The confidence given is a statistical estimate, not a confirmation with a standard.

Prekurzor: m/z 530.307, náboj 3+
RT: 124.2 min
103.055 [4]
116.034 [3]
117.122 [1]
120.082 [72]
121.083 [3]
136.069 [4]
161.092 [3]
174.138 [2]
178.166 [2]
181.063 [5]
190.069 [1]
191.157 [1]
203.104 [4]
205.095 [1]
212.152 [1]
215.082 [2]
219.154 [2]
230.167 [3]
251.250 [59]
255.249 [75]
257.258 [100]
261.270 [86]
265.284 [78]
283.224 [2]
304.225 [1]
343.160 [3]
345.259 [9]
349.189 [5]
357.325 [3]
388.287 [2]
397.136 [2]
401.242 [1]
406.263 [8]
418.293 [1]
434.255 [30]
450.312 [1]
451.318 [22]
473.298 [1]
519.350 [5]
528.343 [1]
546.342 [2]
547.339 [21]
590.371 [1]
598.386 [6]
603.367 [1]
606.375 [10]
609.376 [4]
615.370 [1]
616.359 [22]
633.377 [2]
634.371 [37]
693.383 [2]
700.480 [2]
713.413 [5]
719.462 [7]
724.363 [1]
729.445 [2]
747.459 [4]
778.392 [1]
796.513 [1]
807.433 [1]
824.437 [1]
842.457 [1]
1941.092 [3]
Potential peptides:
- (+304.21)-ELSLEDFK(+304.21) (confidence 99%)
Mods: a TMTpro tag on the N-terminus and a TMTpro tag on K8
Monoisotopic mass: 1587.9005 Da
Intensity explained: 33%
Cleavages seen: 7 of 7
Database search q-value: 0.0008
Source protein: Thioredoxin-dependent peroxide reductase, mitochondrial (Prdx3, G3H7R4)
Residues: 85-92
Taxon: Cricetulus griseus
Neutral mass: 1587.899 Da
Order not fixed by the main ion series: none
Matched peaks: 120.082 is imm. F | 406.263 is a(1) | 434.255 is b(1) | 451.318 is y(1) | 547.339 is b(2) | 598.386 is y(2) | 606.375 is a(3) | 616.359 is b(3)-H2O | 634.371 is b(3) | 713.413 is y(3) | 719.462 is a(4) | 729.445 is b(4)-H2O | 747.459 is b(4) | 824.437 is y(4)-H2O | 842.457 is y(4)

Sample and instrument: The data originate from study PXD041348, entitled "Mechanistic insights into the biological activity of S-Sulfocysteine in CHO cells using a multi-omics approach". Sample: Cricetulus griseus. Digestion enzyme: trypsin. The mass spectrometer used for acquisition was timsTOF Pro.